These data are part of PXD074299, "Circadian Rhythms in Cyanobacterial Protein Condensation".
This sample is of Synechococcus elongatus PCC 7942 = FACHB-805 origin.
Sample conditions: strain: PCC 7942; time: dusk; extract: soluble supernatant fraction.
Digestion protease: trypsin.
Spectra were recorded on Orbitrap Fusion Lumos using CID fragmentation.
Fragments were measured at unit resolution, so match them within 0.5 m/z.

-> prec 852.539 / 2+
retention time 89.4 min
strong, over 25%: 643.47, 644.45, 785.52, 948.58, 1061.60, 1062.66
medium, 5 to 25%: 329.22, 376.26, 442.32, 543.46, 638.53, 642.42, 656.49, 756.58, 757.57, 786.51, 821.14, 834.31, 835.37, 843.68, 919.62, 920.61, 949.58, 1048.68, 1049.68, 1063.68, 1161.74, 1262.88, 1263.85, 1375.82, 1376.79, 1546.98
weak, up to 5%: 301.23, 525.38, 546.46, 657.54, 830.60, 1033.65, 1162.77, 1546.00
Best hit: [TMT6plex]-VLTLEYLPGIK[TMT6plex], probability 99%
Modified residues: a TMT 6/10/11-plex tag on the N-terminus and a TMT 6/10/11-plex tag on K11
Calculated monoisotopic mass: 1703.0639 Da
Cleavages seen: 9 of 10
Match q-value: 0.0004
Source protein: ABC1 atypical kinase-like domain-containing protein (Synpcc7942_0868, Q31PX1)
Protein positions: 264-274
Order not fixed by the main ion series: G9-I10
Fragment ions: 643.47: y4, 1061.60: b7, 948.58: b6, 644.45: y4 isotope, 785.52: b5, 1062.66: b7 isotope, 756.58: y5, 919.62: y6, 949.58: b6 isotope, 1048.68: y7, 376.26: y1, 543.46: b3, 920.61: y6 isotope, 786.51: b5 isotope, 757.57: y5 isotope, 1375.82: y10, 656.49: b4, 442.32: b2, 1161.74: y8, 329.22: b1, 1262.88: y9, 1049.68: y7 isotope, 1376.79: y10 isotope, 843.68: precursor-H2O^2, 1263.85: y9 isotope, 638.53: b4-H2O, 546.46: y3, 1162.77: y8 isotope, 301.23: a1, 657.54: b4 isotope, 525.38: b3-H2O, 1033.65: a7